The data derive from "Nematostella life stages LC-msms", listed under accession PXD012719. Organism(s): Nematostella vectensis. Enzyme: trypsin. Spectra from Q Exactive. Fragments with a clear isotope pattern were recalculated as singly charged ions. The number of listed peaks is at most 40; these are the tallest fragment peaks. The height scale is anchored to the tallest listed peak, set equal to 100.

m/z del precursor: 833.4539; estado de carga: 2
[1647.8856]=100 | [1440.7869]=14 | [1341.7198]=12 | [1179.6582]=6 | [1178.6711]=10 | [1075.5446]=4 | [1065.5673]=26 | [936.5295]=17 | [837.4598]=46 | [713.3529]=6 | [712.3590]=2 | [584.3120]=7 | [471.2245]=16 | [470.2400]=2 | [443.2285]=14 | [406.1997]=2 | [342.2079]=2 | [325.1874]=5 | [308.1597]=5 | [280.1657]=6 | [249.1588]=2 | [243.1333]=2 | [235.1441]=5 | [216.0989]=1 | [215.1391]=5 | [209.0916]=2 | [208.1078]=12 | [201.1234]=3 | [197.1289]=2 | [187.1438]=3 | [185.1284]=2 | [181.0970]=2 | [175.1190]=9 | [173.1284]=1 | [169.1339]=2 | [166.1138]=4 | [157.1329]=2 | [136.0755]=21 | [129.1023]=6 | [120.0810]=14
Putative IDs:
1. QPVYLEVPYFAALR (confidence 99%)
PTMs: none
Matched intensity: 58%
Cleavages seen: 6 of 13
Protein: ZU5 domain-containing protein (NEMVEDRAFT_v1g92223, A7RSW5)
Location: 90-103
Observed mass: 1664.893 Da
Peptide ends: one end was not made by the enzyme
Residues the ladder does not order: Q1-P2, Y4-L5, P8-L13
What each peak is: 120.08 -> imm(F) | 136.08 -> imm(Y) | 157.13 -> internal-AL-28 | 169.13 -> internal-PV-28 | 175.12 -> y1 | 185.13 -> internal-AL | 197.13 -> internal-PV | 208.11 -> b2-18 | 209.09 -> b2-17 | 215.14 -> internal-LE-28 | 243.13 -> internal-LE | 308.16 -> b3-17 | 325.19 -> b3 | 406.20 -> internal-YLE | 470.24 -> b4-18 | 471.22 -> b4-17 | 584.31 -> b5-17 | 712.36 -> b6-18 | 713.35 -> b6-17 | 837.46 -> y7 | 936.53 -> y8 | 1065.57 -> y9 | 1341.72 -> y11 | 1440.79 -> y12